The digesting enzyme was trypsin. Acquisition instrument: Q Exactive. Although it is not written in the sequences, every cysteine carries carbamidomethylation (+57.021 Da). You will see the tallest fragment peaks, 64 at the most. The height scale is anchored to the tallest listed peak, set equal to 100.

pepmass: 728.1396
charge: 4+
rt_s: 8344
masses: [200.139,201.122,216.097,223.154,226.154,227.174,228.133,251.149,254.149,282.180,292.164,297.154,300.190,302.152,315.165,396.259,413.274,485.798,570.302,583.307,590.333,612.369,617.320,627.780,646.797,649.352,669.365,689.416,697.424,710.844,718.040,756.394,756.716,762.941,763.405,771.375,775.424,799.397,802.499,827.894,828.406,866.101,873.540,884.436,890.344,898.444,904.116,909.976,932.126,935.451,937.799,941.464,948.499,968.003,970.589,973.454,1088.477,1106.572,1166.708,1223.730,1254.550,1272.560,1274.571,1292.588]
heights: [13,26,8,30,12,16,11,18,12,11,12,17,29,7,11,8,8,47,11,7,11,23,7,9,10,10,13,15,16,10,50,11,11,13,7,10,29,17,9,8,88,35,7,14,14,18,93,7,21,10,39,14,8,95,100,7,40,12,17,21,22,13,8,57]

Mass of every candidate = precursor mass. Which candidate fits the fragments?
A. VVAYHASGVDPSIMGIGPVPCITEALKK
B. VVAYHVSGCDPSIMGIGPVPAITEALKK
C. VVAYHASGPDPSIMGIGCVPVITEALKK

Chosen: B (VVAYHVSGCDPSIMGIGPVPAITEALKK). For the b and y ions, the match counts are 4 for A, 16 for B and 3 for C.

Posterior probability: 0.99
Ions assigned: GIG internal = 228.133; GPV internal = 254.149; PAI internal = 282.180; IMG internal = 302.152; y9(2+) = 485.798; b5 = 570.302; PAITEA internal = 583.307; y12(2+) = 612.369; b12-H2O(2+) = 627.780; b6 = 669.365; y6 = 689.416; y14(2+) = 697.424; b7 = 756.394; y15(2+) = 762.941; y7 = 802.499; y8 = 873.540; y9 = 970.589; b9 = 973.454; b10 = 1088.477; y11 = 1166.708; y12 = 1223.730; b12-H2O = 1254.550; b12 = 1272.560